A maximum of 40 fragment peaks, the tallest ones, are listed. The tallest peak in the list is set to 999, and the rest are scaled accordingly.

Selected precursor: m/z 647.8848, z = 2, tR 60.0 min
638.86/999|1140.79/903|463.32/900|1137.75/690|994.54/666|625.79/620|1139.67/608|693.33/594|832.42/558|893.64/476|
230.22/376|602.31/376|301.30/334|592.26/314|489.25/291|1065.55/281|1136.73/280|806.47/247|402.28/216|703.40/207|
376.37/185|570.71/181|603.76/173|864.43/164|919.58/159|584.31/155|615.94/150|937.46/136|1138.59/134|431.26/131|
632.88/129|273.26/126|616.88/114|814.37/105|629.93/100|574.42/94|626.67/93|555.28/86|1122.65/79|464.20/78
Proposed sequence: [+229.1629]-ATSLTESK[+229.1629] (confident, 99%)
Chemical formula: C50[13C]8H101N11[15N]2O19
Calculated mass: 1293.7546 Da
Error: +0.4 ppm
Share of listed intensity explained: 57%
Bond coverage: 7 of 7
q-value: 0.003
Protein match: Nucleolar protein 58 (PAPYR_4660, A0ABQ8URK7)
Residues: 55-62
Measured neutral mass: 1293.755 Da
Annotation:
638.86/999 [precursor-H2O++]|1140.79/903 [?]|463.32/900 [y2]|1137.75/690 [?]|994.54/666 [y7]|625.79/620 [?]|1139.67/608 [?]|693.33/594 [y4]|832.42/558 [b6]|893.64/476 [y6]|
230.22/376 [?]|602.31/376 [b4]|301.30/334 [b1]|592.26/314 [y3]|489.25/291 [b3]|1065.55/281 [?]|1136.73/280 [?]|806.47/247 [y5]|402.28/216 [b2]|703.40/207 [b5]|
376.37/185 [y1]|570.71/181 [?]|603.76/173 [?]|864.43/164 [?]|919.58/159 [b7]|584.31/155 [b4-H2O]|615.94/150 [?]|937.46/136 [?]|1138.59/134 [?]|431.26/131 [?]|
632.88/129 [?]|273.26/126 [a1]|616.88/114 [?]|814.37/105 [b6-H2O]|629.93/100 [?]|574.42/94 [y3-H2O or a4]|626.67/93 [?]|555.28/86 [?]|1122.65/79 [?]|464.20/78 [y2 isotope]

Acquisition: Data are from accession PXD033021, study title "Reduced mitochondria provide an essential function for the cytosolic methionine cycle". The sample under study is from Paratrimastix pyriformis. The sample: material: cells; tmt channels: differential centrifugation subcellular fractions (LOPIT). Protease for the digest: trypsin. Tandem mass spectra were obtained on Orbitrap Fusion by means of CID fragmentation. MS2 resolution: low (0.5 m/z tolerance).